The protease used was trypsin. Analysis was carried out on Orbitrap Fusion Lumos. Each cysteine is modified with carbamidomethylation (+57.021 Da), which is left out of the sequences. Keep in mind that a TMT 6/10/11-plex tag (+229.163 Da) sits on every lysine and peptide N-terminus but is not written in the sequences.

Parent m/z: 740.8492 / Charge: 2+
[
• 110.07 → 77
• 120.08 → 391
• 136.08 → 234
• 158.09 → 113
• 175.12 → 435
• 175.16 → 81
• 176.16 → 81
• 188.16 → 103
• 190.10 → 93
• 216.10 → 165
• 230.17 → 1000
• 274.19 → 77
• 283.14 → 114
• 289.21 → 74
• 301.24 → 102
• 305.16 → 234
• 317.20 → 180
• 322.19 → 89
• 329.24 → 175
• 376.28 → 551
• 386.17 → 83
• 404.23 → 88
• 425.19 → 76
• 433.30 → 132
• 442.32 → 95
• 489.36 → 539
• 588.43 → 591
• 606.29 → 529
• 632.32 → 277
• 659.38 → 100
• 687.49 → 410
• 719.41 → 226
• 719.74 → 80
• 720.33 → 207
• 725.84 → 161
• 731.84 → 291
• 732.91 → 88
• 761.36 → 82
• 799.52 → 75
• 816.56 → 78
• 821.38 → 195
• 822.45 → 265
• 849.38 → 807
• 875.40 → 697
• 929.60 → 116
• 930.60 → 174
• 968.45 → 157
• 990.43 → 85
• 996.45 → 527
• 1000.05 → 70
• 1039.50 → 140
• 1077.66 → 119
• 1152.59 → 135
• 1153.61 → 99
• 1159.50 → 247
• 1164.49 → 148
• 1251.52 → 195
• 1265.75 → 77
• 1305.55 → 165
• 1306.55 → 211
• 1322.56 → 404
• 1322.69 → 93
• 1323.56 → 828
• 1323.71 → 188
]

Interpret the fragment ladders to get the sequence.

The precursor appears at m/z 740.8492 with charge 2+; its neutral mass is 1479.684 Da.

y series, reading in from the C-terminus, initial value water plus a proton (19.018):
y1 175.12: +156.10 = R
y2 322.19: +147.07 = F
y4 632.32: +310.13 = a gap that could be F + Y
y5 761.36: +129.04 = E
y6 875.40: +114.04 = N
y7 990.43: +115.03 = D
y9 1164.49: +174.06 = perhaps S + S
End of the y ladder to MH+: 316.20 = S with the terminal +229.16

b ions: N-terminus first, starting mass one proton (1.007):
b1 317.20: +316.19 = S with the terminal +229.16
b2 404.23: +87.03 = S
b4 606.29: +202.06 = a gap that could be A + M, or D + S
b5 720.33: +114.04 = N
b6 849.38: +129.05 = E
b7 996.45: +147.07 = F
b8 1159.50: +163.05 = Y
The whole peptide (MH+ - H2O) lies 303.18 above the last b ion, matching a gap that could be F + R

From b 404.23, y 990.43 and the neutral mass: 87.04 = S

Record: peptide SSSDNEFYFR, matched; mass 1479.683 Da, calculated.

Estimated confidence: very strong
Peak assignments:
y1 175.12
y2 322.19
y4 632.32
y5 761.36
y6 875.40
y7 990.43
y9 1164.49
b1 317.20
b2 404.23
b4 606.29
b5 720.33
b6 849.38
b7 996.45
b8 1159.50
y1-NH3 158.09
y2-NH3 305.16
a1 289.21
a6 821.38
a7 968.45
prec-H2O++ 731.84
imm. F 120.08
imm. Y 136.08
cleaved tag 230.17